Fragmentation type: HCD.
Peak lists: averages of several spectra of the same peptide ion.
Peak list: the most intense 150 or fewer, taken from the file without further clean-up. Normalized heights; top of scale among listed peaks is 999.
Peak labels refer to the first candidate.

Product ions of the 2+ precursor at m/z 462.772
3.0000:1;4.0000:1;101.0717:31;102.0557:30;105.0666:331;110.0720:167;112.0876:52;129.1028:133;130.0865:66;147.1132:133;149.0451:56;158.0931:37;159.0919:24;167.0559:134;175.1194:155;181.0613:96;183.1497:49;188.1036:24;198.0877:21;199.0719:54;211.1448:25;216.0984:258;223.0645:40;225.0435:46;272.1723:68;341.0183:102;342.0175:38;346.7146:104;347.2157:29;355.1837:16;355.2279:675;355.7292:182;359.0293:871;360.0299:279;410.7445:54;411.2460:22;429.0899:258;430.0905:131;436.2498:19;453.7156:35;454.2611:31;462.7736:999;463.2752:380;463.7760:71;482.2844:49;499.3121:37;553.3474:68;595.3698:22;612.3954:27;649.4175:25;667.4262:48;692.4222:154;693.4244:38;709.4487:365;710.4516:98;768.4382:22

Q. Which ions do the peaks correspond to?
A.
ion	m/z
imm(Q)	101.0717
imm(R-NH3)	112.0876
y1-NH3	158.0931
y1	175.1194
int. PI-CO	183.1497
a2	188.1036
b2-H2O	198.0877
b2-NH3	199.0719
int. PI	211.1448
b2	216.0984
y2	272.1723
y6-NH3^2+	346.7146
y6-NH3^2+ M+1	347.2157
y6^2+	355.2279
y6^2+ M+1	355.7292
y7-NH3^2+	410.7445
y7-NH3^2+ M+1	411.2460
precursor-NH3^2+	454.2611
precursor^2+	462.7736
precursor^2+ M+1	463.2752
precursor^2+ M+2	463.7760
y4-NH3	482.2844
y4	499.3121
y5-NH3	595.3698
y5	612.3954
y6-NH3	692.4222
y6-NH3 M+1	693.4244
y6	709.4487
y6 M+1	710.4516

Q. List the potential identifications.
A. {"SQPIARPR": "99%"}

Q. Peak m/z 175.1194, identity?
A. m/z 175.1194 is labelled y1, which refers to the last residue (R), charge 1+.